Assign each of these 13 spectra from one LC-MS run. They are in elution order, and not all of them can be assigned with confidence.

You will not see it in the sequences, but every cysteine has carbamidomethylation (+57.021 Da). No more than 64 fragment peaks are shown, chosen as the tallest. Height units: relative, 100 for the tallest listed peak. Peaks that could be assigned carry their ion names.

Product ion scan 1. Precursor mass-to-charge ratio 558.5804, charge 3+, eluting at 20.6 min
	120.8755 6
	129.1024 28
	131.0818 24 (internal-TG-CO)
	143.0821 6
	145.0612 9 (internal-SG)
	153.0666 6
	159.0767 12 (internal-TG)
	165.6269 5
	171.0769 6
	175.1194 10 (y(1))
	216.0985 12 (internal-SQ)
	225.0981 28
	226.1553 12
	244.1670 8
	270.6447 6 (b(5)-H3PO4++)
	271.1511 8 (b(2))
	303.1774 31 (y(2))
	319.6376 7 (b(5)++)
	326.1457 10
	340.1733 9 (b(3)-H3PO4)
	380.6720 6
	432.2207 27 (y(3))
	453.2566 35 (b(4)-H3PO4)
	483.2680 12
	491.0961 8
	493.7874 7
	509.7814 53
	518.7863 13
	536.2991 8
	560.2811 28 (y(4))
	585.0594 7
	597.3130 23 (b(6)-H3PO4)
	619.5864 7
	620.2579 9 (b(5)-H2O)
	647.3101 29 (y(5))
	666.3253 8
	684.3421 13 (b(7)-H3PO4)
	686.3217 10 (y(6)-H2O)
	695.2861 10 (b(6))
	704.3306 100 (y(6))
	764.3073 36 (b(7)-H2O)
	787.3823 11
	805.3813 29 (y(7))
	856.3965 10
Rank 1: RNS(ph)LSGSSTGSQEQR
Estimated confidence: 98%
Elemental formula: C60H105N24O30P; Stretches of unproven order: R1-N2, S3-S5

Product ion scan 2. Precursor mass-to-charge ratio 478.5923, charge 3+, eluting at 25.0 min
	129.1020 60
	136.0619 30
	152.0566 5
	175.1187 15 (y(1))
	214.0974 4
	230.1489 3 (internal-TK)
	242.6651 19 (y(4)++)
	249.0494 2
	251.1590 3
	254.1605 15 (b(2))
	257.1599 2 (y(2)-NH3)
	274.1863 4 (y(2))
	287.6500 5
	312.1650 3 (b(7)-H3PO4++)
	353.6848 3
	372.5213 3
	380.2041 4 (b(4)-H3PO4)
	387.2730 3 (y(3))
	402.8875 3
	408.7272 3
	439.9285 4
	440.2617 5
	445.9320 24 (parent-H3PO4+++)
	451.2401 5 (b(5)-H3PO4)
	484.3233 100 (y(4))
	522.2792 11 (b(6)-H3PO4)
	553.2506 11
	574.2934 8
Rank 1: RPGS(ph)AATTKPIVR
Estimated confidence: 95%
Elemental formula: C58H105N20O20P; Stretches of unproven order: R1-P2, G3-K9

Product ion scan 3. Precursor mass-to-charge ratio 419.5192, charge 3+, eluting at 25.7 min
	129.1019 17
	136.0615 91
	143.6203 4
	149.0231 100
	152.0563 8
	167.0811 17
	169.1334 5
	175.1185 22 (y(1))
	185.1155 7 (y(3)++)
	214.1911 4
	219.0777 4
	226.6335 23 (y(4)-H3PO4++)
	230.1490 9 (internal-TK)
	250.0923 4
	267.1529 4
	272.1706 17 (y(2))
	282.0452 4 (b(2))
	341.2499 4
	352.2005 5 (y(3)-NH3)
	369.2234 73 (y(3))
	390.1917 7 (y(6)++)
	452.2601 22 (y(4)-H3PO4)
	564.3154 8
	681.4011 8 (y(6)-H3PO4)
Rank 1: NS(ph)PVTKT(ph)PPR
Estimated confidence: 98%
Elemental formula: C47H83N15O21P2; Stretches of unproven order: N1-S2, P3-V4, T5-T7

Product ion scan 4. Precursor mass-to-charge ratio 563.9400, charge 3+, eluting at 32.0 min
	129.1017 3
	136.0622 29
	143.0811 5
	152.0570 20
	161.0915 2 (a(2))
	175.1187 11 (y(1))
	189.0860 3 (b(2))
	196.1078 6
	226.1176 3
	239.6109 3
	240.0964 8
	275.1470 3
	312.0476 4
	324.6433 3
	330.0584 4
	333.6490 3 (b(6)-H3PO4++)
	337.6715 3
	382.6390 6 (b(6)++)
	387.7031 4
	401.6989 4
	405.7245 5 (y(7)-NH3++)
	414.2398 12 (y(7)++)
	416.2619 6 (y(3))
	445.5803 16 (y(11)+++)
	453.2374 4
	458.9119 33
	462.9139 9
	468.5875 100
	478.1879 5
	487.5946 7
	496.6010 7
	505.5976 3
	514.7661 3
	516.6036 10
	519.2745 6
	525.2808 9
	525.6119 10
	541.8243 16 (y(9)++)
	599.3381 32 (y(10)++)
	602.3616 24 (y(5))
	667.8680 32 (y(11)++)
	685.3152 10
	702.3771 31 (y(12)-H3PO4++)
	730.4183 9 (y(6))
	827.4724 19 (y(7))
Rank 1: STS(ph)HDRVPQSVQIR
Estimated confidence: 95%
Elemental formula: C66H113N24O26P; Stretches of unproven order: S1-T2, S10-V11, Q12-I13

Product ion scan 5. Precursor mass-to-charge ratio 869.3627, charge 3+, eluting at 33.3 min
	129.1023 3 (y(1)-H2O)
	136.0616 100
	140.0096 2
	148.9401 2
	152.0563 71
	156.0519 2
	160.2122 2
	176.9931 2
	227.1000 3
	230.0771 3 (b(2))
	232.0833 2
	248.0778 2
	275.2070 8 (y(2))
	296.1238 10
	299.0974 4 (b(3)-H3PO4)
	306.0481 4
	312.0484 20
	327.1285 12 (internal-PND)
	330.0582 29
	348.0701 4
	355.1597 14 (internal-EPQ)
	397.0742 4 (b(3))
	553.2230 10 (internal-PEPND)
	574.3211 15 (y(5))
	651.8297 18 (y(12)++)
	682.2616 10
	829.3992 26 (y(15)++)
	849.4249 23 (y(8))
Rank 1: DNS(ph)PEPNDPEEPQEVSSTPSDKK
Estimated confidence: 90%
Elemental formula: C103H161N28O49P; Stretches of unproven order: D1-N2, P4-D8, P9-E11, P12-V15, S16-T18, P19-D21

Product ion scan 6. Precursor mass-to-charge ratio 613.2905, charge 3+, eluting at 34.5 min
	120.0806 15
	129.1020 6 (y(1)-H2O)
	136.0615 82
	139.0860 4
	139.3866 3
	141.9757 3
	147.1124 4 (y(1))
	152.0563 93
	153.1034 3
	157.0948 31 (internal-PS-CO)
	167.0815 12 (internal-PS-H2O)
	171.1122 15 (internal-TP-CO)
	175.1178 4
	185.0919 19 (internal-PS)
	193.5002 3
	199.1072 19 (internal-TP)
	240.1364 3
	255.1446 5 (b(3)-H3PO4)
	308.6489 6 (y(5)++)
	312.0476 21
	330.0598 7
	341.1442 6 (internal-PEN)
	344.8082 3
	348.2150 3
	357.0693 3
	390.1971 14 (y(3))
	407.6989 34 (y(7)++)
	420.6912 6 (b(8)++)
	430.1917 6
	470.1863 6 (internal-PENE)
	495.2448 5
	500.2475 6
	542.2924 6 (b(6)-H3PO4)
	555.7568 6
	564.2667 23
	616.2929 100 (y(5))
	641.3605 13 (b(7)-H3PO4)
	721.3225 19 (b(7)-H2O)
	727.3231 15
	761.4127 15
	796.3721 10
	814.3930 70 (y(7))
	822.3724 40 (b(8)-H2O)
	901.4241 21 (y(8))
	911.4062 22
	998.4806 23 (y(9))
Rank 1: KGS(ph)LSSVTPSPTPENEK
Estimated confidence: 45%
Competing matches: KGSLS(ph)SVTPSPTPENEK - 40%; KGSLSS(ph)VTPSPTPENEK - 15%
Too few site-determining ions to place the modification firmly.

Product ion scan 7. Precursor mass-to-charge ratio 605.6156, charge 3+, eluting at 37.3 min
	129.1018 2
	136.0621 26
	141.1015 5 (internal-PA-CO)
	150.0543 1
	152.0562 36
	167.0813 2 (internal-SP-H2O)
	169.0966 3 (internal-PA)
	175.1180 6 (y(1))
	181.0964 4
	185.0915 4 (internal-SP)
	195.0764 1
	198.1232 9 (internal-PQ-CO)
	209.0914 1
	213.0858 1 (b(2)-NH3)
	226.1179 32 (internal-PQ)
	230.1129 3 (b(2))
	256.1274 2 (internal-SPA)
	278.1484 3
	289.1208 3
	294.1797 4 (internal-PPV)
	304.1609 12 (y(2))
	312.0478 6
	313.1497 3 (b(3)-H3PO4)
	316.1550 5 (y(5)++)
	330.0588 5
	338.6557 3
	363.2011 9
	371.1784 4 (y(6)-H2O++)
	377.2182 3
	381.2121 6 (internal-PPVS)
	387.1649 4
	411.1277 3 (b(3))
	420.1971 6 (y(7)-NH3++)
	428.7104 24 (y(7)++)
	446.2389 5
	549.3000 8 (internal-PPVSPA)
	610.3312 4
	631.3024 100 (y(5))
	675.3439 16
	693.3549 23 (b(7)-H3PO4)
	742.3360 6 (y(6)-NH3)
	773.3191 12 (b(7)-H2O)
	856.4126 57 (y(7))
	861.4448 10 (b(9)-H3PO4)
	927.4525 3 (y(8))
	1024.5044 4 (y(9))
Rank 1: TQT(ph)PPVSPAPQPTEER
Estimated confidence: 95%
Elemental formula: C74H120N21O30P; Stretches of unproven order: T1-Q2, P4-S7, P10-Q11, P12-E14

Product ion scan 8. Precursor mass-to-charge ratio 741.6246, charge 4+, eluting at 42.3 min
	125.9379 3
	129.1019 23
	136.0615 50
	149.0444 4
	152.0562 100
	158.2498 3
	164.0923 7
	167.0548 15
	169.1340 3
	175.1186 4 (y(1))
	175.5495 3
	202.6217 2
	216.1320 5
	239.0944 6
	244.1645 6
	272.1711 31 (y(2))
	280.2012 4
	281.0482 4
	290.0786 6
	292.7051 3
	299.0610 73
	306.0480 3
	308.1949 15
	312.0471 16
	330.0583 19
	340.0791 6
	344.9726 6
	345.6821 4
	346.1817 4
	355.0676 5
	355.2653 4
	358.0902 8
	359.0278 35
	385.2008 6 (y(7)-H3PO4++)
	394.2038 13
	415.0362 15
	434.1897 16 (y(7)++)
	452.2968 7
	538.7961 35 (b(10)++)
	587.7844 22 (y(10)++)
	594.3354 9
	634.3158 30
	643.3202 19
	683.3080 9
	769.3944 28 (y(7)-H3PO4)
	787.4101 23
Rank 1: VSKPSQLQAHTPASQQTPPLPPYAS(ph)PR
Estimated confidence: 35%
Competing matches: VSKPSQLQAHTPASQQT(ph)PPLPPYASPR - 20%
Too few site-determining ions to place the modification firmly.

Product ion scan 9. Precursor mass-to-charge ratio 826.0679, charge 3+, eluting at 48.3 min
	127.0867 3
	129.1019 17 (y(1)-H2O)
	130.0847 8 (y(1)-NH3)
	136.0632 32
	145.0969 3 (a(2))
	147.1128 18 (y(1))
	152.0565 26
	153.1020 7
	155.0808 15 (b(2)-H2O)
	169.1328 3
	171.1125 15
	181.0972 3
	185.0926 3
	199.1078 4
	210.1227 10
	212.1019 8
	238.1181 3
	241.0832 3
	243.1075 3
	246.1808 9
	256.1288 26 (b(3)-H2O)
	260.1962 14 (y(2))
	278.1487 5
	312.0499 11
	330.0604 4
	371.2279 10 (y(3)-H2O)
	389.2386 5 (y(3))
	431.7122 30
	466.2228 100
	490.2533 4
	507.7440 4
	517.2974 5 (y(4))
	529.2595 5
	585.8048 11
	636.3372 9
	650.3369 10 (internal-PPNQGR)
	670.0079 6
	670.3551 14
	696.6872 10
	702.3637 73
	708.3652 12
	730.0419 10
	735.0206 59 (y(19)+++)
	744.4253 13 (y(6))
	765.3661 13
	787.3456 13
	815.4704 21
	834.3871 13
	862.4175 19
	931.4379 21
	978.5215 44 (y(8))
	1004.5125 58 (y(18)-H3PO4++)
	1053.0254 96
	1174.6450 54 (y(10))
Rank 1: ATTPPNQGRPDS(ph)PVYANLQELK
Estimated confidence: 90%
Elemental formula: C104H167N30O38P; Stretches of unproven order: A1-T3, P4-S12, P13-V14, Y15-A16, N17-L18

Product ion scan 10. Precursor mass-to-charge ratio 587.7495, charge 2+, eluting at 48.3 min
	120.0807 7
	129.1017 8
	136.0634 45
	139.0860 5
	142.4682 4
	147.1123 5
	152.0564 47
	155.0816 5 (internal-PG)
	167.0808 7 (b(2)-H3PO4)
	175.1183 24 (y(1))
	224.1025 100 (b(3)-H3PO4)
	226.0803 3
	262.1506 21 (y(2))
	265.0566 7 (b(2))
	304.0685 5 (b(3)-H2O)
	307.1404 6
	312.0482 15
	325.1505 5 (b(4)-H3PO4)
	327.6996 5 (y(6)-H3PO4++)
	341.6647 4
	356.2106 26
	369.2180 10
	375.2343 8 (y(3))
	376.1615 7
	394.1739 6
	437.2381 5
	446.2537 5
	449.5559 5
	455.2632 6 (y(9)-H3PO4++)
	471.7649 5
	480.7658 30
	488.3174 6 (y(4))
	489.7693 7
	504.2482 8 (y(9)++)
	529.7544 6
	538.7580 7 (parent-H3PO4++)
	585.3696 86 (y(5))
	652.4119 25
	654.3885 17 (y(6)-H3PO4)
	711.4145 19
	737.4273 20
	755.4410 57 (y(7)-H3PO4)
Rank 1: S(ph)PGTS(ph)PLLSR
Estimated confidence: 99%
Elemental formula: C43H77N13O21P2; Stretches of unproven order: G3-S5

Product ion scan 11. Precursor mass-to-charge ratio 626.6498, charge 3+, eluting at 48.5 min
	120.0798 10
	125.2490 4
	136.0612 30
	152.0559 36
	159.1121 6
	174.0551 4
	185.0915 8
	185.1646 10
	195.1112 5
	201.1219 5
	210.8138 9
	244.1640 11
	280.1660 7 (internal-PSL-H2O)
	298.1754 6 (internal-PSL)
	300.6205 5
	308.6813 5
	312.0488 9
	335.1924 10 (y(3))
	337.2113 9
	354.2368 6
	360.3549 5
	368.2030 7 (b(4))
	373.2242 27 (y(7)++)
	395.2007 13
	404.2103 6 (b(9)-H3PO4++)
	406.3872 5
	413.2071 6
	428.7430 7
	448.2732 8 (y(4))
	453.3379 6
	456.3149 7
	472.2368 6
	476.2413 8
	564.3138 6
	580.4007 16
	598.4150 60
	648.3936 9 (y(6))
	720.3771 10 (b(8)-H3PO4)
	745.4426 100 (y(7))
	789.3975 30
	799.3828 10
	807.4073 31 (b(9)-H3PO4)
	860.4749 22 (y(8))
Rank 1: GGPRPVS(ph)SSIDPSLLSTK
Estimated confidence: 40%
Competing matches: GGPRPVSS(ph)SIDPSLLSTK - 35%; GGPRPVSSS(ph)IDPSLLSTK - 15%
Too few site-determining ions to place the modification firmly.

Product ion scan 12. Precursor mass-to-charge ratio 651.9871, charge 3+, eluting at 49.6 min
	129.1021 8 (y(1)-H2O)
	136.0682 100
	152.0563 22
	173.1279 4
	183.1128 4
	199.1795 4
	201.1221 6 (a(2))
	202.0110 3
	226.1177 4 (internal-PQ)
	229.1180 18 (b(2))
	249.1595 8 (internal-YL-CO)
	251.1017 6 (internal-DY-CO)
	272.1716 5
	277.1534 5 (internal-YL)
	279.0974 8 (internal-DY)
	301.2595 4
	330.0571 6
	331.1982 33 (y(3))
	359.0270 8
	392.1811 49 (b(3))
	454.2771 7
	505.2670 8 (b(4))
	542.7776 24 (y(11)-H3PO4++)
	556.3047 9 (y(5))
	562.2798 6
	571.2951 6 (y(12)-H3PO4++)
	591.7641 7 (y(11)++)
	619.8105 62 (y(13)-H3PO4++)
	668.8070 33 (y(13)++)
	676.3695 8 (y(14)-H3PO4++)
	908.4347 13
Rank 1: IDYLLPGPGPAHS(ph)PQPSK
Estimated confidence: 90%
Elemental formula: C86H133N22O28P; Stretches of unproven order: I1-D2, P6-G7, P8-S13, P14-Q15, P16-K18

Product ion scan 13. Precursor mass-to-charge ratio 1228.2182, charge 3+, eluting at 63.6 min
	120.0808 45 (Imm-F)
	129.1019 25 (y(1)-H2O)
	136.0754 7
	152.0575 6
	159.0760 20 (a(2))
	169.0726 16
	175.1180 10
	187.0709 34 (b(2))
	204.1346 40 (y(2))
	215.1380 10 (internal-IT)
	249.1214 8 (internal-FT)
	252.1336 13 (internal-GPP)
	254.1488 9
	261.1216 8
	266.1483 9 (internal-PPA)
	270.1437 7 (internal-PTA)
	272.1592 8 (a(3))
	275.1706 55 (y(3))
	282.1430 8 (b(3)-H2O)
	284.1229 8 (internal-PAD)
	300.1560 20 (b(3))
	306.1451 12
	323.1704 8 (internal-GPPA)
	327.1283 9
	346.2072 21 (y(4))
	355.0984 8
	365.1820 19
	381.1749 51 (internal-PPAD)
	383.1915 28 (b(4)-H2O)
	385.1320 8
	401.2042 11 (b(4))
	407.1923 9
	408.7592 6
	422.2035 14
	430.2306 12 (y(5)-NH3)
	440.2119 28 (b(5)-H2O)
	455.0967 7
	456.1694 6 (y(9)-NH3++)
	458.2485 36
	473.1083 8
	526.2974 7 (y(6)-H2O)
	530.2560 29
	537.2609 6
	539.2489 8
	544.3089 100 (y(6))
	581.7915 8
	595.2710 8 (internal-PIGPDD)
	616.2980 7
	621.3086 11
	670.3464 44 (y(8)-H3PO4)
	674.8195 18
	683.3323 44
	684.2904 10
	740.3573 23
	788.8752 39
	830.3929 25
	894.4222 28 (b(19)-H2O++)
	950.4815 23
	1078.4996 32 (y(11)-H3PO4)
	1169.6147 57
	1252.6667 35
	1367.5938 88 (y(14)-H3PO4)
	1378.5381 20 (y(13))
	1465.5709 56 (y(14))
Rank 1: EGITGPPADSSKPIGPDDAIDALSSDFTCGS(ph)PTAAGK
Estimated confidence: 90%
Elemental formula: C152H241N40O62PS; Stretches of unproven order: E1-G2, G5-L23, S25-S31, P32-T33, G36-K37

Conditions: The sample derives from Homo sapiens. Recorded for this sample: material: cancer cell line. The digest was prepared with trypsin. Instrument: Q Exactive Plus.